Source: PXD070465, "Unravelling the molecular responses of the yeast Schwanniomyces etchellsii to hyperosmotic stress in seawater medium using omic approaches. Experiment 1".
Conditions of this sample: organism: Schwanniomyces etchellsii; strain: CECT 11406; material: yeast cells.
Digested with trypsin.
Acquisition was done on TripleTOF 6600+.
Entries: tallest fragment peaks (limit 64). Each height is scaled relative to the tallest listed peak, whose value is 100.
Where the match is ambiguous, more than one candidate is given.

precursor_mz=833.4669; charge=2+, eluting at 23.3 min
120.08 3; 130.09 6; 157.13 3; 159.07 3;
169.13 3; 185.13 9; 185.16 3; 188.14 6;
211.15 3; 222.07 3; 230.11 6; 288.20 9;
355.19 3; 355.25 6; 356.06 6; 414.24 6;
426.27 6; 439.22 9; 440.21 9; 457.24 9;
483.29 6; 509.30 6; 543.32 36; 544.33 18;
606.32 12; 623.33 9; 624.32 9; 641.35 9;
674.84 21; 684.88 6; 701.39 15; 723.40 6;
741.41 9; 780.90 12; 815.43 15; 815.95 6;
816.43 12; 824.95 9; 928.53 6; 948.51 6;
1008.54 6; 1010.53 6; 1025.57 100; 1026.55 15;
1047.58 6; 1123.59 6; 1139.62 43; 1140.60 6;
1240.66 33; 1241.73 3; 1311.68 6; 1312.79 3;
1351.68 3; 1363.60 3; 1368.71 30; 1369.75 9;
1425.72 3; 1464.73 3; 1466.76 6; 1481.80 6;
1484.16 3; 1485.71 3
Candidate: AILGATNPLNSAPGTIR
Confidence in the match: very high
Mods: none; Chemical formula: C72H124N22O23; Matched intensity: 58%; Bond coverage: 11 of 16; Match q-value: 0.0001; Neutral mass: 1664.919 Da
Fragment assignments:
288.20  y2
543.32  y5
701.39  y7
815.43  y8
928.53  y9
1025.57  y10
1139.62  y11
1240.66  y12
1311.68  y13
1368.71  y14
684.88  y14^2
1481.80  y15
741.41  y15^2
185.13  b2
426.27  b5
641.35  b7
1008.54  y10-17
1351.68  y14-17
509.30  b6-18
948.51  b10-17
824.95  parent-17^2